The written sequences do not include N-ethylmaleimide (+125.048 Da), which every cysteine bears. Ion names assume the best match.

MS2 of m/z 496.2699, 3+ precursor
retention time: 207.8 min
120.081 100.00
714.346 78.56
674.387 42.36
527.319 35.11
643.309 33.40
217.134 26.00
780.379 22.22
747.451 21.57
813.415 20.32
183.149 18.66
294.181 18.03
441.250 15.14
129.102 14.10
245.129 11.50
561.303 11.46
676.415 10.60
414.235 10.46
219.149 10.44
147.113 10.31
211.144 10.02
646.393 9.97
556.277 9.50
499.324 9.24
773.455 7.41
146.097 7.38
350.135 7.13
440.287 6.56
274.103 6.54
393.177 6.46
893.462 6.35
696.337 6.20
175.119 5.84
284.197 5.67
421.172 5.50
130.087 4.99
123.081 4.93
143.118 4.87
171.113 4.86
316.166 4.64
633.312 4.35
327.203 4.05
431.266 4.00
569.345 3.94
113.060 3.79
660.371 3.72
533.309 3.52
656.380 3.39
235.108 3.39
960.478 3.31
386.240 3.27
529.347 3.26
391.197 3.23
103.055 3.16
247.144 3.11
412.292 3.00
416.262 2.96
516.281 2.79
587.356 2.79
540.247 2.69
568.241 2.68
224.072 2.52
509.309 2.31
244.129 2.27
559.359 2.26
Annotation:
* 120.081 = Imm-F
* 129.102 = y1-H2O
* 130.087 = y1-NH3
* 143.118 = internal GL-CO
* 147.113 = y1
* 171.113 = internal GL
* 219.149 = internal FV-CO
* 244.129 = b2
* 247.144 = internal FV
* 274.103 = internal ASD
* 284.197 = internal GLI
* 294.181 = y2
* 350.135 = internal SDF
* 386.240 = a4
* 412.292 = internal KGLI
* 414.235 = b4
* 421.172 = internal ASDF
* 431.266 = internal GLIF
* 441.250 = y3
* 499.324 = a5
* 509.309 = b5-H2O
* 527.319 = b5
* 556.277 = y4
* 643.309 = y5
* 646.393 = a6
* 656.380 = b6-H2O
* 674.387 = b6
* 696.337 = y6-H2O
* 714.346 = y6
* 773.455 = b7
* 813.415 = y7
* 960.478 = y8
Candidate: DKGLIFVASDFFK
Probability: 99%
PTMs: none | Calculated monoisotopic mass: 1485.7868 Da | Intensity explained: 68% | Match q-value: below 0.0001 | Neutral mass: 1485.788 Da

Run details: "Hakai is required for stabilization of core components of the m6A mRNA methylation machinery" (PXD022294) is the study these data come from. Taxonomy: Drosophila melanogaster. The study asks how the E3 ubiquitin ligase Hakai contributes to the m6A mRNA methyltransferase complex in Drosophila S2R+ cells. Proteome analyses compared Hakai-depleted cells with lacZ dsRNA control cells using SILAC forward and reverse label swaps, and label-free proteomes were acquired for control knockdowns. Experimental condition: strain: S2R+; material: cells; genotype: control knockdown (lacZ dsRNA). Enzymatic digestion was performed using trypsin. Instrument: Q Exactive Plus (fragmentation by HCD).